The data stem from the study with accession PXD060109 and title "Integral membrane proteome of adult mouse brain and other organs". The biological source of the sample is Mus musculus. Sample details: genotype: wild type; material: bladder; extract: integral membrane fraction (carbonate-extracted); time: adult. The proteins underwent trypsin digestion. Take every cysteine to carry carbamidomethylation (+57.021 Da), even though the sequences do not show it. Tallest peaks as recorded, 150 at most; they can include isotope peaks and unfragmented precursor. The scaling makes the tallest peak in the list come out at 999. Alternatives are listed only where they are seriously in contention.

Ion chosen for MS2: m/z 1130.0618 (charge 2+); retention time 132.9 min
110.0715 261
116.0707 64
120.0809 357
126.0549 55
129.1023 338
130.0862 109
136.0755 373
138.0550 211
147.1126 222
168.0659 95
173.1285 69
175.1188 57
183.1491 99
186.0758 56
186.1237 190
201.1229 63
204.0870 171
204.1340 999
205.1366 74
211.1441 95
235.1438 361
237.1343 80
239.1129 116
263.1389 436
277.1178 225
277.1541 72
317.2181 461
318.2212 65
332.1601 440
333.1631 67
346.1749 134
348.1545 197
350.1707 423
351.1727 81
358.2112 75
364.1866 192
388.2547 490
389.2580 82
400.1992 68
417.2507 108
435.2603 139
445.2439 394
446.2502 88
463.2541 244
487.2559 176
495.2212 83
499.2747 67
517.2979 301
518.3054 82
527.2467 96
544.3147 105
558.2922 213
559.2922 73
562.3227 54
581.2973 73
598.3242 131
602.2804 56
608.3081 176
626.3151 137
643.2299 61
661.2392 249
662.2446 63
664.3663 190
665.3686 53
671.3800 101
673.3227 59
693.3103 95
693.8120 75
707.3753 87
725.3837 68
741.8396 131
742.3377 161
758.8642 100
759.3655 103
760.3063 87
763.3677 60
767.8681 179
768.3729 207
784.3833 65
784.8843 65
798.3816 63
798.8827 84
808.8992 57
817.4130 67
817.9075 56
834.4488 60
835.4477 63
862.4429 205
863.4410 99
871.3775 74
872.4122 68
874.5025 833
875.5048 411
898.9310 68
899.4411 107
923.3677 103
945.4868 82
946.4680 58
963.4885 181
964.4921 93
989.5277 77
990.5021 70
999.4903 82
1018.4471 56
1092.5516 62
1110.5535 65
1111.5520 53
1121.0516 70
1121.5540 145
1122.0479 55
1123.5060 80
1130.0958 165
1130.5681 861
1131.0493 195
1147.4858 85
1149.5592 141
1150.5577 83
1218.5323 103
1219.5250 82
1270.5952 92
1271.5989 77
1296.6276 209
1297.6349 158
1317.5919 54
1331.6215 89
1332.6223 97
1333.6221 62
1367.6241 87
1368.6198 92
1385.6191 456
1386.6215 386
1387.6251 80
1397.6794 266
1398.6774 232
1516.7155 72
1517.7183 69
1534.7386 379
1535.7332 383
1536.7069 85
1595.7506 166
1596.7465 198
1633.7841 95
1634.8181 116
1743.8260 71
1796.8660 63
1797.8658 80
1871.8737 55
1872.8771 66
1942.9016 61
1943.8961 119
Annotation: immonium H (110.07), immonium F (120.08), y(1)-H2O (129.10), y(1)-NH3 (130.09), immonium Y (136.08), y(1) (147.11), internal SI-CO (173.13), internal PL-CO (183.15), y(2)-H2O (186.12), internal SI (201.12), y(2) (204.13), y(2) isotope (205.14), internal PL (211.14), a(2) (235.14), internal VH (237.13), internal HT (239.11), b(2) (263.14), internal FE (277.12), internal IY (277.15), y(3) (317.22), y(3) isotope (318.22), b(3)-H2O (332.16), b(3)-H2O isotope (333.16), internal YSI-H2O (346.17), internal FEA (348.15), b(3) (350.17), b(3) isotope (351.17), internal PLF (358.21), internal YSI (364.19), y(4) (388.25), y(4) isotope (389.26), internal YVH (400.20), a(4) (435.26), b(4)-H2O (445.24), b(4)-H2O isotope (446.25), b(4) (463.25), internal PLFE (487.26), y(5) (517.30), y(5) isotope (518.31), internal YSIY (527.25), internal PLFEA (558.29), internal PLFEA isotope (559.29), a(5) (598.32), b(5)-H2O (608.31), b(5) (626.32), y(6) (664.37), y(6) isotope (665.37), internal PLFEAI (671.38), b(11) 2+ (693.31), b(11) 2+ isotope (693.81), b(6)-H2O (707.38), b(6) (725.38), b(12) 2+ (741.84), b(12) 2+ isotope (742.34), y(13)-H2O 2+ (758.86), y(13)-H2O 2+ isotope (759.37), y(13) 2+ (767.87), y(13) 2+ isotope (768.37), b(13) 2+ (798.38), b(13) 2+ isotope (798.88), y(14)-NH3 2+ (808.90), a(7) (834.45), a(7) isotope (835.45), b(7) (862.44), b(7) isotope (863.44), y(8) (874.50), y(8) isotope (875.50), y(15) 2+ (898.93), b(8)-H2O (945.49), y(16)-H2O 2+ (946.47), b(8) (963.49), b(8) isotope (964.49), y(9) (989.53), b(9)-H2O (1092.55), b(9) (1110.55), b(9) isotope (1111.55), precursor-H2O 2+ (1121.05), precursor-NH3 2+ (1121.55), precursor-NH3 2+ isotope (1122.05), y(10) (1149.56), y(10) isotope (1150.56), b(10) (1270.60), b(10) isotope (1271.60), y(11) (1296.63), y(11) isotope (1297.63), b(11) (1385.62), b(11) isotope (1386.62), b(11) 2nd isotope (1387.63), y(12) (1397.68), y(12) isotope (1398.68), y(13)-H2O (1516.72), y(13)-H2O isotope (1517.72), y(13) (1534.74), y(13) isotope (1535.73), b(13) (1595.75), b(13) isotope (1596.75), y(15) (1796.87), y(15) isotope (1797.87), b(15) (1871.87), b(15) isotope (1872.88), b(16) (1942.90), b(16) isotope (1943.90)
Ranked matches:
1. VYSIYVHTFCDPLFEAIGK | high
Mods: only the fixed ones
Theoretical neutral mass: 2258.1082 Da
Explained intensity: 78%
Backbone bonds with an ion: 17 of 18
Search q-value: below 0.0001
Protein: Caveolin-1 (Cav1, P49817)
Residues whose order the peaks leave open: V1-Y2